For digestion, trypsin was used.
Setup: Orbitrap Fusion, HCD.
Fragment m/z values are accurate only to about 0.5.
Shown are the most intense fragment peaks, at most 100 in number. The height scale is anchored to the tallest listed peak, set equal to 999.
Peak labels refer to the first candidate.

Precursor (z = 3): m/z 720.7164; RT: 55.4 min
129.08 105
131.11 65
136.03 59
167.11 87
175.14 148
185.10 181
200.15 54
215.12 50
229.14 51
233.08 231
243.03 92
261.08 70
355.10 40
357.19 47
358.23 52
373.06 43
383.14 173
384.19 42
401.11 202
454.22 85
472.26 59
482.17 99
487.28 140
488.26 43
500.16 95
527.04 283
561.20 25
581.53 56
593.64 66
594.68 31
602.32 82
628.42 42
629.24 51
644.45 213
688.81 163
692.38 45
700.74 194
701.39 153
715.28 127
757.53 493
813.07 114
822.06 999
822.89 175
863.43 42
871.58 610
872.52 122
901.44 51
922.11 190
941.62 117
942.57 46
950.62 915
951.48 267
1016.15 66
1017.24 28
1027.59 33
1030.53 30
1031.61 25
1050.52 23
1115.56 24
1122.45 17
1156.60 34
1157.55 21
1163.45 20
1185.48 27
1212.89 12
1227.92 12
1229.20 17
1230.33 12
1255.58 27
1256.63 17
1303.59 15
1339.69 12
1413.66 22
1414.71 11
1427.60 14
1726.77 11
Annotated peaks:
m/z 175.14: y1
m/z 487.28: y4
m/z 602.32: y5
m/z 715.28: y6
m/z 358.23: y6++
m/z 901.44: y8
m/z 1030.53: y9
m/z 644.45: y11++
m/z 700.74: y12++
m/z 757.53: y13++
m/z 822.06: y14++
m/z 871.58: y15++
m/z 581.53: y15+++
m/z 922.11: y16++
m/z 950.62: y17++
m/z 1016.15: y18++
m/z 261.08: b2
m/z 357.19: y3-NH3
m/z 813.07: y14-H2O++
m/z 941.62: y17-H2O++
m/z 243.03: b2-H2O
m/z 401.11: b4-H2O
m/z 500.16: b5-H2O
m/z 629.24: b6-H2O
m/z 233.08: a2
m/z 488.26: y4 iso1
m/z 1031.61: y9 iso1
Proposed sequence: EMGTVELLTREGEIDIAKR 0.99
Elemental formula: C91H158N26O32S
Calculated mass: 2159.1256 Da
Intensity explained: 64%
Cleavages seen: 14 of 18
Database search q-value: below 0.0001
Measured neutral mass: 2159.127 Da
Order taken from the database: T9-R10, G12-E13, I16-K18